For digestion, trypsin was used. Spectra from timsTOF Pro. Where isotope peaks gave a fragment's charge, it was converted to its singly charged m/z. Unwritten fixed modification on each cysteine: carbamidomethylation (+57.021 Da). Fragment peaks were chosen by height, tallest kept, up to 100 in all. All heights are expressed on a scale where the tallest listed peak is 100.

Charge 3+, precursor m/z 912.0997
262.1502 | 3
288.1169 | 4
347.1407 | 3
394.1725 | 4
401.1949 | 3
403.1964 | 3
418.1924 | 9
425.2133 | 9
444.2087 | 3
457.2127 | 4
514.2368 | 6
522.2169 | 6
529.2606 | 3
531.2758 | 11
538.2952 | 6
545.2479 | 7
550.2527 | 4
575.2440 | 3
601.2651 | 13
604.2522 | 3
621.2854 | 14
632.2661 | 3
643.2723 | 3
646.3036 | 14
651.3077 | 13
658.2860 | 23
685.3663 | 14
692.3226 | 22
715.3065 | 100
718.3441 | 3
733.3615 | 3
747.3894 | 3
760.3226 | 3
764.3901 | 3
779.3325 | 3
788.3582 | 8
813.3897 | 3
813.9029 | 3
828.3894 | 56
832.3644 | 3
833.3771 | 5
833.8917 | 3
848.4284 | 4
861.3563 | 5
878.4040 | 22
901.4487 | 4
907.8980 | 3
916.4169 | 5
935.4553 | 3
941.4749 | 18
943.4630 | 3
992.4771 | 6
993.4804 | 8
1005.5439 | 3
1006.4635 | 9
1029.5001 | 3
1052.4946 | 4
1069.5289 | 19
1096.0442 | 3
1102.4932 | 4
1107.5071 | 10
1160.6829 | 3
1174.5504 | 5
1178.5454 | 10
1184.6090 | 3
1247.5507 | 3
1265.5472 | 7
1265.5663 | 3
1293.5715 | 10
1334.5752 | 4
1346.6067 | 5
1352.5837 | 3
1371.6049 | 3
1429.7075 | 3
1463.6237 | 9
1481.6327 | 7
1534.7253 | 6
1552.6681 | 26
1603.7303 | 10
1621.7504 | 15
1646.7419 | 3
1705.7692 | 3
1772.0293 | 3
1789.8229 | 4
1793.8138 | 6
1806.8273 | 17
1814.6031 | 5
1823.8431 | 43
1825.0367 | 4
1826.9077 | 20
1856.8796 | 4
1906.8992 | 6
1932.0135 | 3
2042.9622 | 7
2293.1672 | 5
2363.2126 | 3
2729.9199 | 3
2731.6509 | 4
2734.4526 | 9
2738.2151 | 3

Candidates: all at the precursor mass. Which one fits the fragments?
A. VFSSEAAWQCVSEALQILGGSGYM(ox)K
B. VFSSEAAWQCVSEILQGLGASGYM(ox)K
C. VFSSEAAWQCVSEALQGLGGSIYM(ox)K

A (VFSSEAAWQCVSEALQILGGSGYM(ox)K). Count the b and y ions that match: 21 for A, 13 for B and 15 for C.

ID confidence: 0.99
Marked peaks:
457.2127,y3
514.2368,y4
601.2651,y5
658.2860,y6
715.3065,y7
828.3894,y8
941.4749,y9
1069.5289,y10
1856.8796,y17
2042.9622,y18
550.2527,b5
621.2854,b6
692.3226,b7
878.4040,b8
1006.4635,b9
1265.5663,b11
1352.5837,b12
1481.6327,b13
1552.6681,b14
1793.8138,b16
1906.8992,b17
651.3077,y7-64
764.3901,y8-64
1052.4946,y10-17
403.1964,b4-18
1247.5507,b11-18
1334.5752,b12-18
1463.6237,b13-18
288.1169,internal SEA
347.1407,internal CVS